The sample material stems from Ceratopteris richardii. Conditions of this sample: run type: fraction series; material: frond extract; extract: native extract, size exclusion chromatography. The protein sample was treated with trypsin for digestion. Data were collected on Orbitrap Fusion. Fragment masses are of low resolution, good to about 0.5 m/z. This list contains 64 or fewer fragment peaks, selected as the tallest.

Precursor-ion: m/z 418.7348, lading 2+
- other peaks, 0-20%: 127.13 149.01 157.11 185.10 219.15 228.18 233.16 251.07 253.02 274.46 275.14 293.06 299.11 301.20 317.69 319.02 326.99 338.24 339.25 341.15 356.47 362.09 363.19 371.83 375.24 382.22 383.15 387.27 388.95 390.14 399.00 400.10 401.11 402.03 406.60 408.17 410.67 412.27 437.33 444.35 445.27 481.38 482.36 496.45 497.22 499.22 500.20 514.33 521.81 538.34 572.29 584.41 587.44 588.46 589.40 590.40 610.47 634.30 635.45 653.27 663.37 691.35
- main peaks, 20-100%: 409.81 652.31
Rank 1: ALNTVYR, 0.98
Mods: none
Elemental formula: C37H61N11O11
Monoisotopic mass: 835.4552 Da
Intensity explained: 55%
Cleavages seen: 4 of 6
Protein: Uncharacterized protein (KP509_02G005300, A0A8T2V325)
Position in protein: 434-440
Taxon: Ceratopteris richardii
Observed mass: 835.455 Da
Specificity: one end was not made by the enzyme
Order not shown by the fragments: A1-L2, Y6-R7
Peak annotations: b2 (185.10) | b3 (299.11) | y2 (338.24) | b4-18 (382.22) | b4 (400.10) | parent-18^2+ (409.81) | y3 (437.33) | b5 (499.22) | b5 M+1 (500.20) | y4 (538.34) | y5 (652.31) | y5 M+1 (653.27)